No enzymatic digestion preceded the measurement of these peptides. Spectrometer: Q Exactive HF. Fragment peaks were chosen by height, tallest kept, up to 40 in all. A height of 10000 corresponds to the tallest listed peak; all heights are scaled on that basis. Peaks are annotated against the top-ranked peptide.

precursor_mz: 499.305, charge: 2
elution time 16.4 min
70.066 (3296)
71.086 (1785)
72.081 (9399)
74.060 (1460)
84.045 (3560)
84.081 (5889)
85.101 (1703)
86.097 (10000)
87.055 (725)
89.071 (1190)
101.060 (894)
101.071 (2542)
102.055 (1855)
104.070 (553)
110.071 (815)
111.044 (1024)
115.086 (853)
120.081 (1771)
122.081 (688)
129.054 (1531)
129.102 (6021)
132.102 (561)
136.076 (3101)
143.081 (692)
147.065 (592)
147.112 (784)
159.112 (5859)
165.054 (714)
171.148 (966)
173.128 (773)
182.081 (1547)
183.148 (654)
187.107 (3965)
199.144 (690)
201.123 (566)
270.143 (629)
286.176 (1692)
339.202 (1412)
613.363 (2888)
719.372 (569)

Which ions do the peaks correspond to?
y1	147.112
y5	613.363
b2	187.107
b3	286.176
y1-H2O	129.102
a2	159.112
int(VV-CO)	171.148
int(VV)	199.144
int(PLQ)	339.202
imm(P)	70.066
imm(V)	72.081
imm(Q-NH3)	84.045
imm(K-NH3)	84.081
imm(L/I)	86.097
imm(Q)	101.071

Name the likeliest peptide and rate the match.
SVVVPLQQK
How sure: 90%
Alternative assignments: n/a

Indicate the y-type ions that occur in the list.
y1 and y5.